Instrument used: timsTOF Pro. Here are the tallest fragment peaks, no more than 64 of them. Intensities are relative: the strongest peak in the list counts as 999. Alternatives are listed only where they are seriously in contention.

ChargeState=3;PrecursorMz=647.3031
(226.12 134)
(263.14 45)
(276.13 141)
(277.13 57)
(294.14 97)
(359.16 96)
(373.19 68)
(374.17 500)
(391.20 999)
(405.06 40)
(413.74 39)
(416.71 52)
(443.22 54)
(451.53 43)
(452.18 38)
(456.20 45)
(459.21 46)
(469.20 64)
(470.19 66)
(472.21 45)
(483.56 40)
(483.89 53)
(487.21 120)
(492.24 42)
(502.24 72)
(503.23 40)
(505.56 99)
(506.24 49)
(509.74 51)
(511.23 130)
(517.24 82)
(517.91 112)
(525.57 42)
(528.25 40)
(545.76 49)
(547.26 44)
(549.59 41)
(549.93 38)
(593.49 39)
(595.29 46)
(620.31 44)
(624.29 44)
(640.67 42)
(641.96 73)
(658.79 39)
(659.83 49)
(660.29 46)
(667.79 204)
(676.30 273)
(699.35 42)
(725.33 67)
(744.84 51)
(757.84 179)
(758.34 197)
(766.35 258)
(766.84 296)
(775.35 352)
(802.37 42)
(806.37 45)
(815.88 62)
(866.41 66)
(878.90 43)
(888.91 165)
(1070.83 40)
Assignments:
mz,ion
294.14,y2 +QF
391.20,y3 +P
492.24,y4 +T
359.16,b3 +QET
487.21,b4 +Q
676.30,b12^2
775.35,b14^2 +PT
276.13,y2-H2O
373.19,y3-H2O
374.17,y3-NH3
469.20,b4-H2O
470.19,b4-NH3
667.79,b12-NH3^2
766.35,b14-H2O^2
766.84,b14-NH3^2
878.90,b16-H2O^2
226.12,internal-QP
620.31,internal-PGKEHA
Interpretation: QETQPGKEHAMNPTPQF
Confidence in the match: 0.90
Next best: nothing close
Modified residues: none
Backbone bonds with an ion: 6 of 16
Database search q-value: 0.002
Organism: Cicer arietinum
Measured neutral mass: 1938.887 Da
Cleavage: one end was not made by the enzyme
Residues the ladder does not order: Q1-T3, P5-N12, Q16-F17